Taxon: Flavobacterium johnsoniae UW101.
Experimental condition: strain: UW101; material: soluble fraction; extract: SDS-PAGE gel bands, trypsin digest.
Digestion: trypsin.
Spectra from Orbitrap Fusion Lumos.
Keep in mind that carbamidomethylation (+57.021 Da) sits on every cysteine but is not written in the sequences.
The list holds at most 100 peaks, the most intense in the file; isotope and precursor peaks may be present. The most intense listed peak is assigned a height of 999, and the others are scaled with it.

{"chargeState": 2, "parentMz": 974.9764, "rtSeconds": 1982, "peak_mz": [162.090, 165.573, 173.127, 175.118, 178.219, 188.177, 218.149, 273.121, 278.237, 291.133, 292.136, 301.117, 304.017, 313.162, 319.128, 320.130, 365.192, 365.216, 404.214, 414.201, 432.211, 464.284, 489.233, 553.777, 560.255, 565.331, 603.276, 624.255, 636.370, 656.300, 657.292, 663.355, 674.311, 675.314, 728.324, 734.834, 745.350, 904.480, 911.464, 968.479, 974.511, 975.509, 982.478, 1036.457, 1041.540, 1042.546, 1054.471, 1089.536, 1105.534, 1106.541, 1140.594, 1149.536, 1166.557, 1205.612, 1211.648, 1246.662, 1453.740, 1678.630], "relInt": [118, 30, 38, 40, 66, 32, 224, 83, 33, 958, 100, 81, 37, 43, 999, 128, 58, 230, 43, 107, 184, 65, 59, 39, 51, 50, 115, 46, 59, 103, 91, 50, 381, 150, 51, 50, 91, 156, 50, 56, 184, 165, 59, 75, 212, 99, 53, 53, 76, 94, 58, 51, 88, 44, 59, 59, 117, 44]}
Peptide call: [Delta:H(2)C(2)]-EYIGNAAVHGQM[Oxidation]ATVFAK
Probability: 0.90
Alternative assignments: nothing close
Modifications: an acetaldehyde adduct on the N-terminus and oxidation on M12
Mass error: -6.7 ppm
Intensity explained: 78%
Backbone bonds with an ion: 15 of 17
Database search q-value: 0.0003
Species: Flavobacterium johnsoniae
Residues whose order the peaks leave open: E1-Y2, A17-K18
Matched peaks:
  319.128 b2
  291.133 a2
  674.311 b6
  365.216 y3
  218.149 y2
  1041.540 y10-CH4SO
  432.211 b3
  904.480 y9-CH4SO
  675.314 b6 iso1
  320.130 b2 iso1
  1453.740 y15-CH4SO
  603.276 b5
  414.201 b3-H2O
  656.300 b6-H2O
  292.136 a2 iso1
  1042.546 y10-CH4SO iso1
  1106.541 y10 iso1
  745.350 b7
  657.292 b12²⁺
  1166.557 b11
  301.117 b2-H2O
  1105.534 y10
  464.284 y4
  636.370 y6
  489.233 b4
  1211.648 y12-CH4SO
  365.192 internal AVHG
  968.479 y9
  728.324 b7-NH3
  1149.536 b11-NH3
  565.331 y5
  734.834 b14-NH3²⁺
  911.464 y8
  404.214 a3